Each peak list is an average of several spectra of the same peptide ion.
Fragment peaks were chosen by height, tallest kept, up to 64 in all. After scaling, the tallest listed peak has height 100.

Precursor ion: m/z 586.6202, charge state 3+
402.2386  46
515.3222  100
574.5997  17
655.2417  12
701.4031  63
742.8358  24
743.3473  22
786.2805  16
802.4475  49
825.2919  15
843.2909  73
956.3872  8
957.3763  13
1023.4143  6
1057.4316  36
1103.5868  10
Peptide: EDC[Carbamidomethyl]HLMGLTWLLNR
Certainty: near certain
Chemical formula: C76H120N22O22S2; Share of listed intensity explained: 70%; Order not shown by the fragments: E1-L5, G7-L8, L12-R14
Assignments:
402.2386 → y3
515.3222 → y4
655.2417 → b5
701.4031 → y5
786.2805 → b6
802.4475 → y6
825.2919 → b7-H2O
956.3872 → b8
1057.4316 → b9
1103.5868 → y9

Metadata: The sample was prepared from Zea mays. Spectra were acquired by CID fragmentation.